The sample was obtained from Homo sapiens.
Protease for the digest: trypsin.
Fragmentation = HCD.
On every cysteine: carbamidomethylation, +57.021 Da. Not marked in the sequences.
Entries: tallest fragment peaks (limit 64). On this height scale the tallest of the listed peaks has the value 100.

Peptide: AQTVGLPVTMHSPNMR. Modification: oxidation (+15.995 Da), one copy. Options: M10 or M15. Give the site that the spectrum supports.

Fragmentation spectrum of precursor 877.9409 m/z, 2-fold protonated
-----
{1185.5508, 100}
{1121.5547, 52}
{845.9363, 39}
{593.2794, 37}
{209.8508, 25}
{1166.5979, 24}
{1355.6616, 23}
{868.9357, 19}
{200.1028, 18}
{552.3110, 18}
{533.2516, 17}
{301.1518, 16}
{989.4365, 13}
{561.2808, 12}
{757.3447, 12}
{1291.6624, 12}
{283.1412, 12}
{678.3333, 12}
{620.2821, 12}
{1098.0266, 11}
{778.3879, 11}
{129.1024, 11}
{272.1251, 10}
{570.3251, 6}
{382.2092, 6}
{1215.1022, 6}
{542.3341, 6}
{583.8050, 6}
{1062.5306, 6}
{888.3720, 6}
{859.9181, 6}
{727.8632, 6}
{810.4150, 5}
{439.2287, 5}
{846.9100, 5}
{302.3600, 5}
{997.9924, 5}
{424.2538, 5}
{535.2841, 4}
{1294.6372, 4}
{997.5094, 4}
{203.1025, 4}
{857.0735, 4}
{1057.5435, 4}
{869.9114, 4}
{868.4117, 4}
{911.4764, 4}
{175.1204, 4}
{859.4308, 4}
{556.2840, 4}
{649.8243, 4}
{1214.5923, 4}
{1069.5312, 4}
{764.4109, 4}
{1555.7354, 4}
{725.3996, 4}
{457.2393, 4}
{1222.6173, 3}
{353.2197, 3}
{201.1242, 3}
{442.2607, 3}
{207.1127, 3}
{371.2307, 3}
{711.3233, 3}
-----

Assigned site M15: AQTVGLPVTMHSPNM[Oxidation]R. The site that agrees with y4+ at 533.2516, y5+ at 620.2821 and y6+ at 757.3447 is M15 and not M10.

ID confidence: 99%
Assignments: 1185.5508 y10+, 1121.5547 y10-CH4SO+, 845.9363 precursor-CH4SO++, 593.2794 y10++, 1355.6616 y12+, 868.9357 precursor-H2O++, 200.1028 b2+, 552.3110 b6-H2O+, 533.2516 y4+, 301.1518 b3+, 989.4365 y8+, 561.2808 y10-CH4SO++, 757.3447 y6+, 1291.6624 y12-CH4SO+, 283.1412 b3-H2O+, 678.3333 y12++, 620.2821 y5+, 778.3879 y14++, 570.3251 b6+, 382.2092 b4-H2O+, 542.3341 a6+, 888.3720 y7+, 727.8632 y13++, 439.2287 b5-H2O+, 175.1204 y1+, 556.2840 y5-CH4SO+, 649.8243 y11++, 457.2393 b5+, 1222.6173 b12+, 201.1242 int(TV), 371.2307 int(TVGL)